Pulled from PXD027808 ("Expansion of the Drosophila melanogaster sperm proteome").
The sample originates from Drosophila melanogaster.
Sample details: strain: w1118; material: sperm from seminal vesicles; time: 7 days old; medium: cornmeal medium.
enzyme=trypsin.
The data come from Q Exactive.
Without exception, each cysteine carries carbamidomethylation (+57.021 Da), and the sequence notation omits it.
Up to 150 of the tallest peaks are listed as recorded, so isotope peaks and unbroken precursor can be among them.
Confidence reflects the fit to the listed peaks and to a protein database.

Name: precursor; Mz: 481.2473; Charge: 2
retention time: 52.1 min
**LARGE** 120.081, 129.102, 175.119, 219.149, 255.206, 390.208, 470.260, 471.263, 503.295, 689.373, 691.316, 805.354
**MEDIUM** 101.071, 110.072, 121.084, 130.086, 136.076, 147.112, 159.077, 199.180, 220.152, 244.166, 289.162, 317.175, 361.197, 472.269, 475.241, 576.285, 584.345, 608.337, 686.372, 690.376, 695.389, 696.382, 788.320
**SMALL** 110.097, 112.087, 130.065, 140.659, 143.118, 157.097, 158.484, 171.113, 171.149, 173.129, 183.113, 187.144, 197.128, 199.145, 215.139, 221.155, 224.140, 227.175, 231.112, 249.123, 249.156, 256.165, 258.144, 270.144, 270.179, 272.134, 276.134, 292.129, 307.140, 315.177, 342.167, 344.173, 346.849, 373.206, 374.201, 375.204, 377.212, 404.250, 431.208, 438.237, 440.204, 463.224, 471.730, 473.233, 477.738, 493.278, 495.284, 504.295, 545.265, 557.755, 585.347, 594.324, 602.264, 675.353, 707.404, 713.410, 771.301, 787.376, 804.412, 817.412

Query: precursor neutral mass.
960.480 Da, the result of (m/z minus 1.00728) times 2.

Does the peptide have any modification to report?
No, none.

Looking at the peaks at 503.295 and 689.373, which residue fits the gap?
Gap: 186.078 | Match: tryptophan (W) | Residue mass: 186.079

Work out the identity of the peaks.
mz,ion
175.119,y1 +R
289.162,y3 +GG
390.208,y4 +T
503.295,y5 +L
689.373,y6 +W
159.077,b2 +AS
787.376,b8
272.134,y3-17
112.087,immonium R-17
504.295,y5 M+1
690.376,y6 M+1

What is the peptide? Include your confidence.
ASNWLTGGR
Reliability: 99%
Also possible: none found

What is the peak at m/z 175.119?
The peak at m/z 175.119 is the ion y1, which here means the last residue (R), charge 1+.

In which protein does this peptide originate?
Neuroglian (Nrg, P20241), residues 468 to 476; the same sequence is also encoded elsewhere (other genes: 1).